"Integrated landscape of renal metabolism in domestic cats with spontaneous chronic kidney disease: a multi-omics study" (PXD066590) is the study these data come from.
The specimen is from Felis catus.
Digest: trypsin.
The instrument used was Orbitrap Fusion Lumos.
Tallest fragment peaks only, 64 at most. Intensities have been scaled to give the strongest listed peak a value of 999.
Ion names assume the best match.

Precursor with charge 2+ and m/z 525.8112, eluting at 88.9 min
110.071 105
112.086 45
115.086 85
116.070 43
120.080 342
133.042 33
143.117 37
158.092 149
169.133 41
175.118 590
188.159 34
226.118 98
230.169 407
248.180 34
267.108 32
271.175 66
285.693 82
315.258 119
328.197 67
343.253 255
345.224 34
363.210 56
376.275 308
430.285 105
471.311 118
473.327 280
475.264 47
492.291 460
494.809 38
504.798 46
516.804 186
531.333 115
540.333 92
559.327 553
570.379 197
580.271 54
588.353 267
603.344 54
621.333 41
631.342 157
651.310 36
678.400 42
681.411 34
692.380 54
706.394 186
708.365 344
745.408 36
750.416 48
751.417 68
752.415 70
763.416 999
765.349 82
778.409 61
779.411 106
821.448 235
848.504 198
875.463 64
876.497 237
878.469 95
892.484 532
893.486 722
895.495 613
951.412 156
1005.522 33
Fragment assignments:
y1 175.12
y3 345.22
y4 492.29
y5 621.33
y6 708.37
b1 343.25
b2 430.29
b3 559.33
b4 706.39
b5 763.42
b6 876.50
y1-17 158.09
y2-17 271.18
y3-17 328.20
y4-17 475.26
b5-18 745.41
a1 315.26
a3 531.33
a4 678.40
a6 848.50
precursor-18^2+ 516.80
imm R-17 112.09
imm F 120.08
cleaved tag 230.17
Proposed sequence: (tmt)-LSEFGIR - 0.99
PTMs: a TMT 6/10/11-plex tag on the N-terminus; Elemental formula: C45[13C]4H80N11[15N]O13; Share of listed intensity explained: 51%; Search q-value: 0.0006; Protein match: SUMO-activating enzyme subunit 2 (UBA2, A0ABI7XL37); Protein positions: 506-512; Protein's organism: Felis catus; Precursor neutral mass: 1049.608 Da; Order not shown by the fragments: none